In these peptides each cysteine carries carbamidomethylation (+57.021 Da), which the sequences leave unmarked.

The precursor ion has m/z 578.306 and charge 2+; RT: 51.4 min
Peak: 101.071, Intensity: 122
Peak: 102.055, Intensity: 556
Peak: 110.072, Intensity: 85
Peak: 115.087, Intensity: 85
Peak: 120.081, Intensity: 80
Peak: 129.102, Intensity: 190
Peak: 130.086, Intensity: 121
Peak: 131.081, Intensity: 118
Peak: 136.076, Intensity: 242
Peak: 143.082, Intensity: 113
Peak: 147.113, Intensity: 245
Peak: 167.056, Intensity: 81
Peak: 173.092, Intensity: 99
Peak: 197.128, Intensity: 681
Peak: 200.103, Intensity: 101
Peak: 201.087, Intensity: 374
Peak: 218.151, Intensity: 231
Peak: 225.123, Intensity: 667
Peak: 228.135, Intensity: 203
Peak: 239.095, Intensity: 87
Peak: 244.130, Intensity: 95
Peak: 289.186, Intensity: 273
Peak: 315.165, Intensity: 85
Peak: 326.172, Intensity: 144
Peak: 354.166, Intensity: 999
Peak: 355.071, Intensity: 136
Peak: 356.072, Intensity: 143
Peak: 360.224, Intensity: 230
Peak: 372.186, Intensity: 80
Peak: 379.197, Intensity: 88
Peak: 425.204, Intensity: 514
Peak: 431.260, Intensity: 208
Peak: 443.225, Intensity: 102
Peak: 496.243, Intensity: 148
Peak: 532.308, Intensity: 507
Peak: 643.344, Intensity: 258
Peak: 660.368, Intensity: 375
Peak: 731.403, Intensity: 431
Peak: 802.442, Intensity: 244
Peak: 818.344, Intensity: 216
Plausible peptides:
  (-17.03)-QLEAAQTAAAAK [secure]
Formula: C49H82N14O18
Monoisotopic mass: 1154.5932 Da
Share of listed intensity explained: 84%
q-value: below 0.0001
Protein: Uncharacterized protein (CHLRE_12g531800v5, A8IVW2)
Residues: 337-348
Neutral mass: 1154.597 Da
Stretches of unproven order: Q1-L2
Peak assignments: 147.113 is y1 | 218.151 is y2 | 289.186 is y3 | 360.224 is y4 | 431.260 is y5 | 532.308 is y6 | 660.368 is y7 | 731.403 is y8 | 802.442 is y9 | 225.123 is b2 | 354.166 is b3 | 425.204 is b4 | 496.243 is b5 | 129.102 is y1-H2O | 130.086 is y1-NH3 | 643.344 is y7-NH3 | 197.128 is a2 | 326.172 is a3 | 115.087 is int AA-CO | 143.082 is int AA | 173.092 is int TA | 200.103 is int AQ | 201.087 is int EA | 244.130 is int TAA | 315.165 is int TAAA | 372.186 is int AAQT | 101.071 is imm(Q) | 102.055 is imm(E)

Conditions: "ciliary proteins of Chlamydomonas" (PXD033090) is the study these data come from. The sample under study is from Chlamydomonas reinhardtii. Proteins were proteolysed with trypsin. Instrument: Q Exactive HF; fragmentation: HCD.